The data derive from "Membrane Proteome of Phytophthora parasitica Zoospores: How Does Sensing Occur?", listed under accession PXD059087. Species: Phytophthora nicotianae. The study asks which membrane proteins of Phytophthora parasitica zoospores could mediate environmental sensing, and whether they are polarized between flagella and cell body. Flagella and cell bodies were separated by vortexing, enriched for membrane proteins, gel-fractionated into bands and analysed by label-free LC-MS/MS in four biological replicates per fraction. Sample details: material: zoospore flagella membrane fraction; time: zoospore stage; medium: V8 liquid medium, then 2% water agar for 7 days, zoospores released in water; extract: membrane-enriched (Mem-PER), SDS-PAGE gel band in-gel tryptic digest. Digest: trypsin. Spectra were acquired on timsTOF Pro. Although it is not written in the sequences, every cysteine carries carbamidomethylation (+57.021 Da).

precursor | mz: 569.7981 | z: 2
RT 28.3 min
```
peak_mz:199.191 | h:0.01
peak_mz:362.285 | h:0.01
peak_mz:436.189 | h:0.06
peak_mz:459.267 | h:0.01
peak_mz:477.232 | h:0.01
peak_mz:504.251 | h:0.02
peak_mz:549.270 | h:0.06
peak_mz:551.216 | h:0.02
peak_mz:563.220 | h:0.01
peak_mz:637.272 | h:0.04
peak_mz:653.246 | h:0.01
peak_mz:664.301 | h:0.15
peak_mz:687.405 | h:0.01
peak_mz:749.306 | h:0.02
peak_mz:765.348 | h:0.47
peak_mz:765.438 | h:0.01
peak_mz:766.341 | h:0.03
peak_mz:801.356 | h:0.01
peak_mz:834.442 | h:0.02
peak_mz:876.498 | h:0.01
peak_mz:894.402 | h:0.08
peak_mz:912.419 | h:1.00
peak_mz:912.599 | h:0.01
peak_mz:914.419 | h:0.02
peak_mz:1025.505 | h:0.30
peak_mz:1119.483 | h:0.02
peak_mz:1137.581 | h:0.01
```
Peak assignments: 912.419 y7+, 765.348 y6+, 1025.505 y8+, 664.301 y5+, 894.402 y7-H2O+, 549.270 y4+, 436.189 y3+, 504.251 y8-H2O++
Ranked matches:
  ILFTDICEK (confident)
Monoisotopic mass: 1137.5740 Da; Error: +6.7 ppm; Order taken from the database: C7-K9